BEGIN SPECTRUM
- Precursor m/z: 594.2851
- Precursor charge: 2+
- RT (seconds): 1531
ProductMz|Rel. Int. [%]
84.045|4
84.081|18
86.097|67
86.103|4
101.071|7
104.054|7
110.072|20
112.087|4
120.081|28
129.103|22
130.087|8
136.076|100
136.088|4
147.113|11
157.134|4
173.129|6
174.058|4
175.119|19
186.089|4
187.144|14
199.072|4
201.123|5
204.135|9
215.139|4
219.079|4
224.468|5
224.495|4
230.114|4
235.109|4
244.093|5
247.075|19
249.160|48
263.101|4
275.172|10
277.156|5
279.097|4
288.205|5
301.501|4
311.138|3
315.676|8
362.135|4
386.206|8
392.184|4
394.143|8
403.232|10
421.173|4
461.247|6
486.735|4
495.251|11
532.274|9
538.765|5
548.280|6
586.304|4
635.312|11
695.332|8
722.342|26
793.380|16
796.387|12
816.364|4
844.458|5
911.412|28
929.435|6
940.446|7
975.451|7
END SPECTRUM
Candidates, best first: {"LYDTYEQAGK": "very high"}
Modifications: none | Calculated monoisotopic mass: 1186.5506 Da | Precursor error: +4.2 ppm | Matched intensity: 54% | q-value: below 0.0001 | Precursor neutral mass: 1186.556 Da | Residues whose order the peaks leave open: L1-Y2
Interpreted peaks: y1 (147.113) | y2 (204.135) | y3 (275.172) | y4 (403.232) | y5 (532.274) | y6 (695.332) | y7 (796.387) | y8 (911.412) | b2 (277.156) | b3 (392.184) | y1-18 (129.103) | y1-17 (130.087) | y4-17 (386.206) | a2 (249.160) | internal-YD (279.097) | internal-YEQ (421.173) | Imm-E-18 (84.045) | Imm-K-17 (84.081) | Imm-L/I (86.097) | Imm-Q (101.071) | Imm-Y (136.076)

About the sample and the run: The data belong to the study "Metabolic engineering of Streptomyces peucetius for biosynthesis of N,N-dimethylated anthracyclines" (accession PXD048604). Source species: Streptomyces peucetius subsp. caesius. The proteins were cleaved with trypsin. The mass spectrometer used was Q Exactive HF, with HCD as the fragmentation method.